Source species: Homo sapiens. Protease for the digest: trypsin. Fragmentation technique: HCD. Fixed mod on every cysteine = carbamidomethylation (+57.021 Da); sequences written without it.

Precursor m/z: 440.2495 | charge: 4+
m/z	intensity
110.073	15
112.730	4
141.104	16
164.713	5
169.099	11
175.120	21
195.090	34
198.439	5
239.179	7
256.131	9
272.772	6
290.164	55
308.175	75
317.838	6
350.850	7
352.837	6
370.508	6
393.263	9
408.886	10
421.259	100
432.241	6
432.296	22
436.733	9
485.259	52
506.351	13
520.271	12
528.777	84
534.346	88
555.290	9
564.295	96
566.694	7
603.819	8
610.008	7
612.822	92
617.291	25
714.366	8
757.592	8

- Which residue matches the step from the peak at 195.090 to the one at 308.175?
  The gap is 113.085, which matches leucine or isoleucine (L/I), residue mass 113.084.

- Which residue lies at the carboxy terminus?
  R (arginine).

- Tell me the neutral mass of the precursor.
  Computed: 1756.969 Da. Method: (m/z − 1.00728) × 4.

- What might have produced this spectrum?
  {"HGLLLPASPVRMHSSR": "99%"}

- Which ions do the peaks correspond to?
  421.259: b4
564.295: y10^2
612.822: y11^2
534.346: b5
528.777: y9^2
308.175: b3
290.164: b3-18
485.259: y8^2
195.090: b2
617.291: y5
175.120: y1
141.104: int(PA-28)
110.073: Imm-H
506.351: a5
520.271: y9-17^2
169.099: int(PA)
408.886: y11^3
393.263: a4
555.290: y10-18^2
256.131: int(PAS)
436.733: y7^2
603.819: y11-18^2

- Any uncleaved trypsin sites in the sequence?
  n = 1; after R11.

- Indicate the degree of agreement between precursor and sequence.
  Theoretical m/z = 440.2452, thus error = +9.7 ppm.

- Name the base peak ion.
  The peak at m/z 421.259 is the ion b4, which here means the first 4 residues (HGLL), charge 1+.